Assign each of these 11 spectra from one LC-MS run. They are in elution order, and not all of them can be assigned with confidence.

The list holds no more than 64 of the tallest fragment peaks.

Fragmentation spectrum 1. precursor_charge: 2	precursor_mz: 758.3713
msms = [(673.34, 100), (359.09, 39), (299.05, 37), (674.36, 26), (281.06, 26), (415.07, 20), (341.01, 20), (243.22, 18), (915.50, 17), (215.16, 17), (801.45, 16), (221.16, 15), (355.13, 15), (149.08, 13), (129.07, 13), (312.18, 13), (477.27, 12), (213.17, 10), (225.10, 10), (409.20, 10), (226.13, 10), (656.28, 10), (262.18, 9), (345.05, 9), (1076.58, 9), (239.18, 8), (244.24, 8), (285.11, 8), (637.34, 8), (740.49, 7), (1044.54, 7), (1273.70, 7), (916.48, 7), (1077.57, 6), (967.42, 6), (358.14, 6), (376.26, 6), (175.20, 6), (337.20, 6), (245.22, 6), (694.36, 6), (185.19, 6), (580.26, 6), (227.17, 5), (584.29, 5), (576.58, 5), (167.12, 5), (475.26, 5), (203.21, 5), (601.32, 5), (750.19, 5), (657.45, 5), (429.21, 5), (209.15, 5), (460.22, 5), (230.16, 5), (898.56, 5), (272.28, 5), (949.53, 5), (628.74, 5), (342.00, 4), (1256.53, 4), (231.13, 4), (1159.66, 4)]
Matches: {"LEN(+0.98)NENKPVTNSR": 0.70, "LENN(+0.98)ENKPVTNSR": 0.25}
Source protein: YTH domain-containing family protein 2 (YTHDF2, Q9Y5A9); Species: Homo sapiens
Labelled peaks under the best match: 175.20 = y1 +R, 262.18 = y2 +S, 376.26 = y3 +N, 477.27 = y4 +T, 673.34 = y6 +PV, 337.20 = y6++, 801.45 = y7 +K, 915.50 = y8 +N, 1044.54 = y9 +E, 1273.70 = y11 +N(+0.98)N, 637.34 = y11++, 243.22 = b2 +LE, 358.14 = b3 +N(+0.98), 601.32 = b5 +NE, 359.09 = y3-NH3, 460.22 = y4-NH3, 656.28 = y6-NH3, 898.56 = y8-NH3, 1256.53 = y11-NH3, 225.10 = b2-H2O, 341.01 = b3-NH3, 584.29 = b5-NH3, 215.16 = a2, 657.45 = y6-NH3 isotope, 674.36 = y6 isotope, 916.48 = y8 isotope

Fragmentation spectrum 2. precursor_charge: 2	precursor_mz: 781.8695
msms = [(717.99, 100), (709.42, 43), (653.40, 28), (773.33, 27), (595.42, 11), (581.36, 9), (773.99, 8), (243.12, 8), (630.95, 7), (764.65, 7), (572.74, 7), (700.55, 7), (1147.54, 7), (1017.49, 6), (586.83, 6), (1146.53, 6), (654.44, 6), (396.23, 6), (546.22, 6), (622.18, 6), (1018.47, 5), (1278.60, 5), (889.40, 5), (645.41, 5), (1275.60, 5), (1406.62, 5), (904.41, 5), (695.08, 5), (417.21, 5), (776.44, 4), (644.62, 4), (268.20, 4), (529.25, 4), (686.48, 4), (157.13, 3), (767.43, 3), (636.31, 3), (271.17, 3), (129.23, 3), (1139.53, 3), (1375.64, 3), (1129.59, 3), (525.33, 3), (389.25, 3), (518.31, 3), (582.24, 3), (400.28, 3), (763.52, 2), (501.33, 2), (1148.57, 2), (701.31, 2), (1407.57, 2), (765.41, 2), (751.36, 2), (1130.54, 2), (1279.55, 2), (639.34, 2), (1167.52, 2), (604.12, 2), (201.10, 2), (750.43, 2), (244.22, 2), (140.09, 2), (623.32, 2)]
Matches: {"RMEELHNQEVQK with a sodium ion in place of a proton (+21.982 Da) (unlocalised)": 0.90}
Source protein: Non-POU domain-containing octamer-binding protein (NONO, Q15233); Species: Homo sapiens
Labelled peaks: 525.33 = y4, 653.40 = y5 +Q, 767.43 = y6 +N, 904.41 = y7 +H, 1017.49 = y8 +L, 1146.53 = y9 +E, 1275.60 = y10 +E, 1406.62 = y11 +M, 417.21 = b3 +RME, 546.22 = b4 +E, 595.42 = b9++, 636.31 = y5-NH3, 750.43 = y6-NH3, 1129.59 = y9-NH3, 271.17 = b2-NH3, 400.28 = b3-NH3, 529.25 = b4-NH3, 389.25 = a3, 518.31 = a4, 654.44 = y5 isotope, 1130.54 = y9-NH3 isotope, 1407.57 = y11 isotope

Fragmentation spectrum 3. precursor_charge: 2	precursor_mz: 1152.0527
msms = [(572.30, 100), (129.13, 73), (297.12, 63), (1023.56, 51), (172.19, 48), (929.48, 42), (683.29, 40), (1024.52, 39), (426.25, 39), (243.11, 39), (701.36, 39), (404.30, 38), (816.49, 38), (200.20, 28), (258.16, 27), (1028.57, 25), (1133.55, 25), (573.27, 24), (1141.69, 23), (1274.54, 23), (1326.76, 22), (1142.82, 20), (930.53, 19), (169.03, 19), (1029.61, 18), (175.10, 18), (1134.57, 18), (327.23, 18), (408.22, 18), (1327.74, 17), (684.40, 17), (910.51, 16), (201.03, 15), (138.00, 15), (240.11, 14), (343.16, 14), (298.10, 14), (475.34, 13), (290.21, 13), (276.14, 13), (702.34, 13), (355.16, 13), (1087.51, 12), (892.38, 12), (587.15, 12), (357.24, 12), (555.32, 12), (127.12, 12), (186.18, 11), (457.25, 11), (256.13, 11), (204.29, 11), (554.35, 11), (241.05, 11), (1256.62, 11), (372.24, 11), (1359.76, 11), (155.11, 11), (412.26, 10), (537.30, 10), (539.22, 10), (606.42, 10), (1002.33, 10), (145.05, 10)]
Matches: {"GNAEGSSDEEGKLVIDEPAKEK via the M+1 peak": 0.99}
Elemental formula: C95H156N26O40; Share of listed intensity explained: 52%; Source protein: Hepatoma-derived growth factor (HDGF, P51858); Species: Homo sapiens
Labelled peaks: 276.14 = y2 +EK, 404.30 = y3 +K, 475.34 = y4 +A, 572.30 = y5 +P, 701.36 = y6 +E, 816.49 = y7 +D, 929.48 = y8 +I, 1028.57 = y9 +V, 1141.69 = y10 +L, 1326.76 = y12 +GK, 172.19 = b2 +GN, 243.11 = b3 +A, 372.24 = b4 +E, 1274.54 = b13, 129.13 = y1-H2O, 258.16 = y2-H2O, 457.25 = y4-H2O, 554.35 = y5-H2O, 555.32 = y5-NH3, 155.11 = b2-NH3, 355.16 = b4-NH3, 412.26 = b5-NH3, 1256.62 = b13-H2O, 573.27 = y5 isotope, 702.34 = y6 isotope, 930.53 = y8 isotope, 1029.61 = y9 isotope, 1327.74 = y12 isotope

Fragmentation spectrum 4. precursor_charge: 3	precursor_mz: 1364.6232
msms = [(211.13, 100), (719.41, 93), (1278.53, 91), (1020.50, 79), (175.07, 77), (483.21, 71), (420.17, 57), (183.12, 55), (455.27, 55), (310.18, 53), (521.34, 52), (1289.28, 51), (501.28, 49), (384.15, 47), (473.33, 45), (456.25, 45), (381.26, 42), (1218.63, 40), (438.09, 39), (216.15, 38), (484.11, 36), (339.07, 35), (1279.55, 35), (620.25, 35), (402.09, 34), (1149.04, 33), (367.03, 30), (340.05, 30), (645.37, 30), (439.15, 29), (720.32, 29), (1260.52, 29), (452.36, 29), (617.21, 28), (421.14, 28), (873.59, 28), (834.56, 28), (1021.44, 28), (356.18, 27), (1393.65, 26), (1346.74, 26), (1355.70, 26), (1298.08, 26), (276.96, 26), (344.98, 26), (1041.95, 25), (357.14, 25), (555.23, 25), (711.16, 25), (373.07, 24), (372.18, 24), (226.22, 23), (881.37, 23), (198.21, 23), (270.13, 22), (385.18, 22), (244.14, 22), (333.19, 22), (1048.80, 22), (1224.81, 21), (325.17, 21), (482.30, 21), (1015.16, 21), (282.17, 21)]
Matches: {"EGTNVPLVAAGPC(+57.02)DDEGIVTSTGAKEEDEEGEDVVTSTGR via the M+1 peak": 0.90}
Elemental formula: C166H268N46O72S; Share of listed intensity explained: 46%; Source protein: Biorientation of chromosomes in cell division protein 1-like 1 (BOD1L1, Q8NFC6); Species: Homo sapiens
Labelled peaks: 175.07 = y1 +R, 333.19 = y3 +TG, 420.17 = y4 +S, 521.34 = y5 +T, 620.25 = y6 +V, 719.41 = y7 +V, 482.30 = y9++ +ED, 1020.50 = y10 +G, 1278.53 = y12 +EE, 1393.65 = y13 +D, 1048.80 = y20++, 1298.08 = y25++, 1355.70 = y26++ +D, 402.09 = b4, 501.28 = b5 +V, 356.18 = b7++ +PL, 881.37 = b9 +VA, 1041.95 = b21++, 1260.52 = y12-H2O, 1346.74 = y26-H2O++, 270.13 = b3-H2O, 384.15 = b4-H2O, 483.21 = b5-H2O, 720.32 = y7 isotope, 1021.44 = y10 isotope, 1279.55 = y12 isotope

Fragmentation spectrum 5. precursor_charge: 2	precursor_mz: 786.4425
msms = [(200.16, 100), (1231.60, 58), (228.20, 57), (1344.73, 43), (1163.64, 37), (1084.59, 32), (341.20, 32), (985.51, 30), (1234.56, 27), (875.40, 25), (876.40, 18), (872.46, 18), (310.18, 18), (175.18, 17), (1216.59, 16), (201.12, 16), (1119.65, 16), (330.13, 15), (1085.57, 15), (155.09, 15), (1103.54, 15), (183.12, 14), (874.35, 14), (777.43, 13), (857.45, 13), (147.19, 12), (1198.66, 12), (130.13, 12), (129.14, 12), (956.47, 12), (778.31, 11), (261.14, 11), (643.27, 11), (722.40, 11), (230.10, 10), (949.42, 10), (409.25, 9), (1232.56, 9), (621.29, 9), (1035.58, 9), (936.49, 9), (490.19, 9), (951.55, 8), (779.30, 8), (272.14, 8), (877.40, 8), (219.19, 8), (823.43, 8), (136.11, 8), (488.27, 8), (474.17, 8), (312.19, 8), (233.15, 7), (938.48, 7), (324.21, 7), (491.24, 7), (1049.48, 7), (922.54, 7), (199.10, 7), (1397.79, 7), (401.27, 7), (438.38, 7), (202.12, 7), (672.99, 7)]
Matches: unassigned

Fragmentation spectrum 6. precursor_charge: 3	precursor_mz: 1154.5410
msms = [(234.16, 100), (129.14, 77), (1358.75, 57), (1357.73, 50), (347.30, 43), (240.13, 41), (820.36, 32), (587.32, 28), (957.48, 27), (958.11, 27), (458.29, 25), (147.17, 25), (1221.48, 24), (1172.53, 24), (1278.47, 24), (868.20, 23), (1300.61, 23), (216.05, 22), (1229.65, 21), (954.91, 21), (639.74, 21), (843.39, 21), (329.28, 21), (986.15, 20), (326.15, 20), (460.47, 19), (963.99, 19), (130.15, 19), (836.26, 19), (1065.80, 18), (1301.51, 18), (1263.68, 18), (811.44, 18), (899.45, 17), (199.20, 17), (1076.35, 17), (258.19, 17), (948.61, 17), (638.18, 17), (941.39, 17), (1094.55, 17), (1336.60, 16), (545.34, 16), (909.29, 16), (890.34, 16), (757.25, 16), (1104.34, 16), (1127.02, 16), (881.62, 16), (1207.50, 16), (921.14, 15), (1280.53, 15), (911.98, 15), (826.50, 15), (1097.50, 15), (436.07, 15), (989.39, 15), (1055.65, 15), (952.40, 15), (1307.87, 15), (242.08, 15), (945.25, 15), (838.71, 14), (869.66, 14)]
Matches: {"KEAESC(+57.02)DC(+57.02)LQGFQLTHSLGGGTGSGMGTLLISK with a sodium ion in place of a proton (+21.982 Da) (unlocalised)": 0.20, "KEAESC(+57.02)DC(+57.02)LQGFQLTHSLGGGTGSGMGTLLLSK, carrying a sodium ion in place of a proton (+21.982 Da) at an undetermined site": 0.20, "something else": 0.60}
Labelled peaks under the best match: 147.17 = y1 +K, 234.16 = y2 +S, 347.30 = y3 +I, 258.19 = b2 +KE, 329.28 = b3 +A, 458.29 = b4 +E, 545.34 = b5 +S, 129.14 = y1-H2O, 240.13 = b2-H2O, 1097.50 = b9-H2O, 954.91 = b16-H2O++, 460.47 = y4 or y9++, 963.99 = b16++ or b28+++, 1300.61 = b11 or b25++

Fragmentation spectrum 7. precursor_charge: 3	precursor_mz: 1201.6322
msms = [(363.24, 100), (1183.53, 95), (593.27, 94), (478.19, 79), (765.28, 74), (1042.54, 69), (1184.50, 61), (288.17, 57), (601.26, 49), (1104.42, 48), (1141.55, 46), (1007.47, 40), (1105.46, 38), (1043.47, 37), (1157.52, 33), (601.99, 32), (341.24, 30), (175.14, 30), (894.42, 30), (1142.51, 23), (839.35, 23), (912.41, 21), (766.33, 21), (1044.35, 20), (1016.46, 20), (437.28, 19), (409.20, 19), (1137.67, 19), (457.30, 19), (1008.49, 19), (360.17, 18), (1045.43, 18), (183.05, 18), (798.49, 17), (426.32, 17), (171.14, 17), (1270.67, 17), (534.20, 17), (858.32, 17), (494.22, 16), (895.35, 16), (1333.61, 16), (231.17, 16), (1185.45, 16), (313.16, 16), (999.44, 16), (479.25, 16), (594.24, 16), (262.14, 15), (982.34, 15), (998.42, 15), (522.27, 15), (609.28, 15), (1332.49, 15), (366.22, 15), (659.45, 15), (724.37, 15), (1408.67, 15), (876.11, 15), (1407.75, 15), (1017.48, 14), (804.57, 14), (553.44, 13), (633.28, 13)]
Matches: {"LTGHLHAQGTPPYVINLDPAVHEVPFPANIDIR via the M+1 peak": 0.90}
Elemental formula: C165H253N45O46; Share of listed intensity explained: 26%; Source protein: GPN-loop GTPase 1 (GPN1, Q9HCN4); Species: Homo sapiens
Labelled peaks: 175.14 = y1 +R, 288.17 = y2 +I, 798.49 = y7, 1042.54 = y9 +PF, 1141.55 = y10 +V, 1270.67 = y11 +E, 1407.75 = y12 +H, 409.20 = b4, 522.27 = b5 +L, 262.14 = b5++, 659.45 = b6 +H, 858.32 = b8 +AQ, 1016.46 = b10 +GT, 998.42 = b10-H2O, 999.44 = b10-NH3, 1017.48 = b10 isotope, 1043.47 = y9 isotope, 1142.51 = y10 isotope, 1408.67 = y12 isotope

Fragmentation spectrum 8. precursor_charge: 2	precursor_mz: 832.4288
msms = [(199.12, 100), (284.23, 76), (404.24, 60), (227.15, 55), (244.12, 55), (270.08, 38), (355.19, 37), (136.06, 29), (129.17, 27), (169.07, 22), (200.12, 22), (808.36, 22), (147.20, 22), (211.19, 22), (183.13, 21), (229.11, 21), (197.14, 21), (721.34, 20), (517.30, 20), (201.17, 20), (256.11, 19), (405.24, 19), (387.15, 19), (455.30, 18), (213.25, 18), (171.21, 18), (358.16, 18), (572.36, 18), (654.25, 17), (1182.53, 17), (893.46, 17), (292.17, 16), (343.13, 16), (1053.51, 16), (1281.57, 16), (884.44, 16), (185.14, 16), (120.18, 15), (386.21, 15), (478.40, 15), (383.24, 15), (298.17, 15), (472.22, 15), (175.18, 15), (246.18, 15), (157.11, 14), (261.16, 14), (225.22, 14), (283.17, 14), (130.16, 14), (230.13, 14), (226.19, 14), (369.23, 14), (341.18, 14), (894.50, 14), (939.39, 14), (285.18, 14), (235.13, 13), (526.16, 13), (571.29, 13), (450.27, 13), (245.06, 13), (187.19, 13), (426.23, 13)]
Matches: {"IIGVVENMSGFIC(+57.02)PK": 0.99}
Elemental formula: C74H122N18O21S2; Share of listed intensity explained: 48%; Source protein: Cytosolic Fe-S cluster assembly factor NUBP1 (NUBP1, P53384); Species: Homo sapiens
Labelled peaks: 147.20 = y1 +K, 244.12 = y2 +P, 404.24 = y3 +C(+57.02), 517.30 = y4 +I, 721.34 = y6 +GF, 808.36 = y7 +S, 939.39 = y8 +M, 1053.51 = y9 +N, 1182.53 = y10 +E, 1281.57 = y11 +V, 227.15 = b2 +II, 284.23 = b3 +G, 383.24 = b4 +V, 129.17 = y1-H2O, 386.21 = y3-H2O, 387.15 = y3-NH3, 199.12 = a2, 256.11 = a3, 355.19 = a4, 120.18 = immonium F, 405.24 = y3 isotope

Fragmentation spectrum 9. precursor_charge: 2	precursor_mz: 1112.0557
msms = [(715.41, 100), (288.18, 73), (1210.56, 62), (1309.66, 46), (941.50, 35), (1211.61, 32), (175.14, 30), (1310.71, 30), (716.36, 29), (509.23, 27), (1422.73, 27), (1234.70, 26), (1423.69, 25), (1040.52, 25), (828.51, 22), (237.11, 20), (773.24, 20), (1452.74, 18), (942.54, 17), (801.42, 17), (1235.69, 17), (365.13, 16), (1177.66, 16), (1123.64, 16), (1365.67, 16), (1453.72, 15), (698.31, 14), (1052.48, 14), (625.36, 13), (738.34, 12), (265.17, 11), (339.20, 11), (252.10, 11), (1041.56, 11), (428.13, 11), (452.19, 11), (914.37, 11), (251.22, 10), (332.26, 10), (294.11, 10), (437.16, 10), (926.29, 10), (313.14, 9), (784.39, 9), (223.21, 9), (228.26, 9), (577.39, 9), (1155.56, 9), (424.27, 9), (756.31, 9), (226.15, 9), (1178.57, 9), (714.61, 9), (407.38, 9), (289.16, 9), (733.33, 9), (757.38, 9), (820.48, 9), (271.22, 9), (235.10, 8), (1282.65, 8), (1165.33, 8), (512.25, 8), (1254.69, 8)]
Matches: {"TYGDLNHLVSATMSGVTTSLR": 0.99}
Elemental formula: C94H155N27O33S; Share of listed intensity explained: 50%
Labelled peaks: 175.14 = y1 +R, 288.18 = y2 +L, 577.39 = y5 +TTS, 733.33 = y7 +GV, 820.48 = y8 +S, 1052.48 = y10 +TM, 1123.64 = y11 +A, 1210.56 = y12 +S, 1309.66 = y13 +V, 1422.73 = y14 +L, 265.17 = b2 +TY, 437.16 = b4 +GD, 801.42 = b7 +LNH, 914.37 = b8 +L, 715.41 = y7-H2O, 784.39 = b7-NH3, 1254.69 = b12-H2O, 237.11 = a2, 294.11 = a3, 1211.61 = y12 isotope, 1310.71 = y13 isotope, 1423.69 = y14 isotope

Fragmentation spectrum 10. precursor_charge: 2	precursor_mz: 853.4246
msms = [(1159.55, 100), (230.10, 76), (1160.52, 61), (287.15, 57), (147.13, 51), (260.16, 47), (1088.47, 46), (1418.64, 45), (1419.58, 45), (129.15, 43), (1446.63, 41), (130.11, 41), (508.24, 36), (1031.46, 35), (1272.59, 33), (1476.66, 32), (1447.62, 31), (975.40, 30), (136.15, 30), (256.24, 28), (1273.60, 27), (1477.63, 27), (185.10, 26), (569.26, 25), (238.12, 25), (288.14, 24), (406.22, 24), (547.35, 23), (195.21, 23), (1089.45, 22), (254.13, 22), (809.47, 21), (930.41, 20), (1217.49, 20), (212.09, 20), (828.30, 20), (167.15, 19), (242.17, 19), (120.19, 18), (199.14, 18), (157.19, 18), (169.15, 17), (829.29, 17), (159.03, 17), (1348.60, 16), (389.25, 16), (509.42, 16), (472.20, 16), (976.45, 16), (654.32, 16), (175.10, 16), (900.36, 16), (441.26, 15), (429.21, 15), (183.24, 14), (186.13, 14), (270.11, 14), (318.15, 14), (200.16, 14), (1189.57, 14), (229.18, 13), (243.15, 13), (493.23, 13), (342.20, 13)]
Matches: {"TQGFLALFSGDTGEIK plus a sodium ion in place of a proton (+21.982 Da), site not determined": 0.90}
Source protein: RuvB-like 2 (RUVBL2, Q9Y230); Species: Homo sapiens
Labelled peaks: 147.13 = y1 +K, 260.16 = y2 +I, 389.25 = y3 +E, 828.30 = y8, 975.40 = y9 +F, 1088.47 = y10 +L, 1159.55 = y11 +A, 1272.59 = y12 +L, 1476.66 = y14 +GF, 230.10 = b2 +TQ, 287.15 = b3 +G, 1446.63 = b14, 129.15 = y1-H2O, 242.17 = y2-H2O, 429.21 = y4-NH3, 212.09 = b2-H2O, 270.11 = b3-NH3, 406.22 = a4, 547.35 = y5 or b5, 120.19 = immonium F, 976.45 = y9 isotope, 1089.45 = y10 isotope, 1160.52 = y11 isotope, 1273.60 = y12 isotope, 1447.62 = b14 isotope, 1477.63 = y14 isotope

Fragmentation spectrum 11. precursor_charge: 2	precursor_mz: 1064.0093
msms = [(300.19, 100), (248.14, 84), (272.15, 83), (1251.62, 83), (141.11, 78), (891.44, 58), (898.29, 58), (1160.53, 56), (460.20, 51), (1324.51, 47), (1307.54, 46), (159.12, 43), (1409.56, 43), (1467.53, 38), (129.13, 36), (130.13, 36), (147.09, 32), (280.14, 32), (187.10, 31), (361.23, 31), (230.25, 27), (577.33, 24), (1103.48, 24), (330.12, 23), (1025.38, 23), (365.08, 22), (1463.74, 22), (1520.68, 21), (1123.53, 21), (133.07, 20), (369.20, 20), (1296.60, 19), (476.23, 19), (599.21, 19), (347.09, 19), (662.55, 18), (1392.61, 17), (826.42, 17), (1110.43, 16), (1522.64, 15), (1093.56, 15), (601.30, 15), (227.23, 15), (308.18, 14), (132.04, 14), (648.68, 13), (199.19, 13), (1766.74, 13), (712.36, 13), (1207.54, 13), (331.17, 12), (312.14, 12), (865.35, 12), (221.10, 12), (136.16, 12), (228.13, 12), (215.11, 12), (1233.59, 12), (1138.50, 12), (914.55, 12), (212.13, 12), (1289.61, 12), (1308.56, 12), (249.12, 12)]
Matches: {"IWC(+57.02)FGPDGTGPNILTDITK with a sodium ion in place of a proton (+21.982 Da); the site is not settled": 0.90}
Source protein: Elongation factor 2 (EEF2, P13639); Species: Homo sapiens
Labelled peaks: 147.09 = y1 +K, 248.14 = y2 +T, 361.23 = y3 +I, 476.23 = y4 +D, 577.33 = y5 +T, 1463.74 = y14, 1520.68 = y15 +G, 914.55 = y17++ +C(+57.02)F, 300.19 = b2 +IW, 460.20 = b3 +C(+57.02), 898.29 = b7, 1324.51 = b12, 1766.74 = b16, 129.13 = y1-H2O, 1307.54 = b12-NH3, 272.15 = a2, 159.12 = immonium W, 1308.56 = b12-NH3 isotope

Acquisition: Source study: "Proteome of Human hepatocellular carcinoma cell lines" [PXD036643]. The biological material was derived from Homo sapiens. Cells lysed in T-PER with sonication, FASP trypsin digestion, high-pH reversed-phase tip fractionation into six fractions; nanoLC C18 80-min gradient on Orbitrap Fusion Lumos, DDA with HCD and ion-trap MS2. Digestion of the proteins employed trypsin. Spectra were acquired by HCD fragmentation. Low-resolution MS/MS; allow 0.5 m/z on fragment masses.